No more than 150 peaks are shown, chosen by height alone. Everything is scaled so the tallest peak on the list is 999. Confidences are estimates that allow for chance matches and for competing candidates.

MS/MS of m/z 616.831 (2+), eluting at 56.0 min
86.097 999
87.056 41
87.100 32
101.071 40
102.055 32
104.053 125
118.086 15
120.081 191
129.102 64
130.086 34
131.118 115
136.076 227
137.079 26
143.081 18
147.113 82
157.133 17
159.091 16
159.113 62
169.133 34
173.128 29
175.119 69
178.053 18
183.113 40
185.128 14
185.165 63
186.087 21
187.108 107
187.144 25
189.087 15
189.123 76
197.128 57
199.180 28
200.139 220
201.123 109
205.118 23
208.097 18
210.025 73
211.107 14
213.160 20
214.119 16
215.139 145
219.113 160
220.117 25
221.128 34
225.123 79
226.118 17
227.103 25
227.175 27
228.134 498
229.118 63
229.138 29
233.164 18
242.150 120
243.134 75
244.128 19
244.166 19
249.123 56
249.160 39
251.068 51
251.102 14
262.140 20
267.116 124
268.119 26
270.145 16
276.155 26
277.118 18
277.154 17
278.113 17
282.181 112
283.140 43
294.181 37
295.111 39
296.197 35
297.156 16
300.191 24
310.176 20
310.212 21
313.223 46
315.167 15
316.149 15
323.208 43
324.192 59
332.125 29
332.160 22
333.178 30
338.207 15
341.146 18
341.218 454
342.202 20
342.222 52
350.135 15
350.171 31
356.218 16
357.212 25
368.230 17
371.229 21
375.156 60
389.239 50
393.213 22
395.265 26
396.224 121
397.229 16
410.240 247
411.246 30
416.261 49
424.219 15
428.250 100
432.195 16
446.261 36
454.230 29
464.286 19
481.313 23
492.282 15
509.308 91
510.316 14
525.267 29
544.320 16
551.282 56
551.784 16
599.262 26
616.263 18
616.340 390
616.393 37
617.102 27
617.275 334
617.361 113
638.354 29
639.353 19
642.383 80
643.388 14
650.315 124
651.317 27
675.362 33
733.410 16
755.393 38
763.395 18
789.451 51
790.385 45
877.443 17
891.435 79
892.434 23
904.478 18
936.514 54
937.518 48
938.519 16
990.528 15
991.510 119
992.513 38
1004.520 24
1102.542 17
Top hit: ELLNIPENYK (confidence 95%)
Modifications: none
Bond coverage: 7 of 9
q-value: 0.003
Protein: Phosphoserine aminotransferase (PLOB_00025238, A0ABN8MY67)
Measured neutral mass: 1231.647 Da
Residues whose order the peaks leave open: E1-L2, P6-E7
Labelled peaks: immonium L/I at 86.097, int. LLN at 341.218, immonium Y at 136.076, a2 at 215.139, y5 at 650.315, y1 at 147.113, b2-H2O at 225.123, b2 at 243.134, y1-H2O at 129.102, int. LLN 13C at 342.222, immonium N at 87.056, y1-NH3 at 130.086, immonium L/I 13C at 87.100, a1 at 102.055, int. NIPE at 454.230, y5 13C at 651.317, immonium Y 13C at 137.079, y2 at 310.176, y6 at 763.395, int. PEN at 341.146, y7 at 877.443, b3 at 356.218, y8 at 990.528, b3-H2O at 338.207, y3 at 424.219

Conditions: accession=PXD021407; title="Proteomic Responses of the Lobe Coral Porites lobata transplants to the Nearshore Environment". The sample was taken from Porites lobata. Recorded for this sample: material: coral fragment; extract: host S9 post-mitochondrial protein fraction, tryptic digest. Digest: trypsin. Mass spectrometer Q Exactive, fragmentation HCD.